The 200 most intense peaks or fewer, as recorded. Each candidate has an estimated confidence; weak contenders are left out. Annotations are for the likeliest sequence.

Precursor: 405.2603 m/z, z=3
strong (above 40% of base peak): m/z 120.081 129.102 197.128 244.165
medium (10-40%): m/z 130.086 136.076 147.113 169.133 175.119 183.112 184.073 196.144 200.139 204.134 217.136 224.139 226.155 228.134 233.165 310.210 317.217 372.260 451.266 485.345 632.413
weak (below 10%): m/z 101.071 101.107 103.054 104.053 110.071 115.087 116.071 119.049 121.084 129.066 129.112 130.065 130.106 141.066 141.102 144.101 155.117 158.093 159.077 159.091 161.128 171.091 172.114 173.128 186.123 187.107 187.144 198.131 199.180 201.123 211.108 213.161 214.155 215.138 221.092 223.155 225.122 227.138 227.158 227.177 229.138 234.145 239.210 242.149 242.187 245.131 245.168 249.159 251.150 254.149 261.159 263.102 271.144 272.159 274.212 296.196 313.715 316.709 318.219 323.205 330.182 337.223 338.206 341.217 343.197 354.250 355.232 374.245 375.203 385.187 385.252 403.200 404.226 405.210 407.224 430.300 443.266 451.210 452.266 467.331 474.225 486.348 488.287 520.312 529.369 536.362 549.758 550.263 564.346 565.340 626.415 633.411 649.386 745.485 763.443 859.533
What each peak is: 147.113 y1 +K, 244.165 y2 +P, 372.260 y3 +K, 485.345 y4 +L, 632.413 y5 +F, 316.709 y5^2, 745.485 y6 +L, 859.533 y7 +N, 242.149 b2 +QL, 355.232 b3 +L, 129.102 y1-18, 130.086 y1-17, 226.155 y2-18, 227.138 y2-17, 354.250 y3-18, 467.331 y4-18, 224.139 b2-18, 225.122 b2-17, 337.223 b3-18, 338.206 b3-17, 451.266 b4-18, 564.346 b5-18, 565.340 b5-17, 101.071 a1, 214.155 a2, 199.180 internal-LL-28, 200.139 internal-LN-28, 227.177 internal-LL, 228.134 internal-LN, 233.165 internal-LF-28, 242.187 internal-LK, 261.159 internal-LF, 341.217 internal-LLN, 374.245 internal-LFL, 375.203 internal-NLF, 488.287 internal-LNLF, 101.107 imm K, 120.081 imm F, 121.084 imm F isotope, 227.158 y2-18 isotope, 229.138 internal-LN isotope, 245.168 y2 isotope, 452.266 b4-18 isotope, 486.348 y4 isotope, 633.411 y5 isotope
Match: QLLNLFLKPK (very strong, 99%)
Source protein: Condensin complex subunit 2 (NCU02828, Q7SCS0) | Location: 618-627 | Protein's organism: Neurospora crassa | Order not fixed by the main ion series: Q1-L2

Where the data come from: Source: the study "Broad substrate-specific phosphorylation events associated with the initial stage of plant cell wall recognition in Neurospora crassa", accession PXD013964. The sample material stems from Neurospora crassa. Recorded for this sample: strain: FGSC 2489; genotype: wild type; medium: Vogel's salts, pre-grown on 2% sucrose; treatment: glucomannodextrins; dose: 2 mM; time: 2 minute. Proteolysis was carried out with trypsin. Acquired on Q Exactive.